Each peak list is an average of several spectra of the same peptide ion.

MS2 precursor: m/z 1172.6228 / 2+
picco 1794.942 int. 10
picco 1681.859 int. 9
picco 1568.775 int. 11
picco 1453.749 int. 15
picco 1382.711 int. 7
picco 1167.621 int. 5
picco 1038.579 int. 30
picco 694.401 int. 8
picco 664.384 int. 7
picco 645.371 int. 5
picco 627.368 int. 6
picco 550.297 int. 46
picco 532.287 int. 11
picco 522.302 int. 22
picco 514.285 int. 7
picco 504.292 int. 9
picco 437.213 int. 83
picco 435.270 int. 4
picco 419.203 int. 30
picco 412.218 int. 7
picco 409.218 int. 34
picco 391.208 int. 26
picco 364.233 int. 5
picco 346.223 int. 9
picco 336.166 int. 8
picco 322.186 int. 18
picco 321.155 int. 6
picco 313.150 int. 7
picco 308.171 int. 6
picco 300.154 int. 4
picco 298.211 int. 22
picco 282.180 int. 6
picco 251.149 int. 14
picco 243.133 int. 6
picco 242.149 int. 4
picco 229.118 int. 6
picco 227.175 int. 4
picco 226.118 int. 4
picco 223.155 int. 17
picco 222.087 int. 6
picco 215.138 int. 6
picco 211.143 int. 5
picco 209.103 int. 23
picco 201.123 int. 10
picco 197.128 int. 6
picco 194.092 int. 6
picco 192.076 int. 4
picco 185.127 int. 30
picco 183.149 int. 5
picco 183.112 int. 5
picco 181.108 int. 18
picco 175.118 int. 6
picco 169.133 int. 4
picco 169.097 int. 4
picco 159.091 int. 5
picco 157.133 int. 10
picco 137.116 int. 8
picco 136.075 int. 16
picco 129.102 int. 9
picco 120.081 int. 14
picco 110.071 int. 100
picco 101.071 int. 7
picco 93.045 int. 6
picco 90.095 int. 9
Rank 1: EVAHIIIDATNEPSQVISEIR(+10)
Estimated probability: 99%
Mods: a heavy SILAC label on R21
Molecular formula: C95[13C]6H168N24[15N]4O35
Monoisotopic mass: 2343.2310 Da
Protein match: Shikimate kinase 2 (aroL, P0A6E1)
Location: 145-165
Protein's organism: Escherichia coli
Residues the ladder does not order: E1-V2, P13-V16, S18-E19
Fragment annotation: 101.07: immonium Q; 110.07: immonium H; 181.11: AH-CO internal; 185.13: y1; 201.12: a2; 209.10: AH internal; 215.14: EI-CO internal; 223.16: HI-CO internal; 227.18: II internal; 229.12: b2; 243.13: EI internal; 251.15: HI internal; 298.21: y2; 300.15: b3; 308.17: VAH internal; 313.15: PSQ internal; 322.19: AHI internal; 364.23: HII internal; 409.22: a4; 412.22: PSQV internal; 419.20: b4-H2O; 435.27: AHII internal; 437.21: b4; 514.29: y4; 522.30: a5; 532.29: b10++; 550.30: b5; 627.37: y5; 645.37: b6-H2O; 1038.58: y9; 1167.62: y10; 1382.71: y12; 1453.75: y13; 1568.78: y14; 1681.86: y15; 1794.94: y16

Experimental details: The sample comes from Escherichia coli. The method of fragmentation was HCD.